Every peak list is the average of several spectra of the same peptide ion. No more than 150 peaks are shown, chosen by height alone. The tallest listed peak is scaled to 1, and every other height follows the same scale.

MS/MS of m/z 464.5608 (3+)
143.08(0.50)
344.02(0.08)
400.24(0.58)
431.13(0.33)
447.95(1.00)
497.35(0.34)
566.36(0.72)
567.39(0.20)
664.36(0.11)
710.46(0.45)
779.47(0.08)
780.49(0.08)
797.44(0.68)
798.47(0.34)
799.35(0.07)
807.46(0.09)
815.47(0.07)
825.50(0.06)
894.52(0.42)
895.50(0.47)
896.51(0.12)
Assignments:
m/z 664.36: y5
m/z 895.50: y8
m/z 143.08: b2
m/z 825.50: b10
m/z 566.36: y5-H3PO4
m/z 807.46: b10-H2O
m/z 400.24: b5 or y3
m/z 447.95: b11-H3PO4++ or y9-H3PO4++
m/z 710.46: y7-H3PO4 or b9-H2O
m/z 797.44: y8-H3PO4 or a10
m/z 894.52: b11-H3PO4 or y9-H3PO4
m/z 896.51: y8 isotope
Best candidate: AASAVPSGSPS(ph)PKR
Conf.: 70%
Alternatives: AASAVPSGS(ph)PSPKR - 15%

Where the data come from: The biological material was derived from Zea mays. Fragmented by HCD. Fragment tolerance: 0.5 m/z.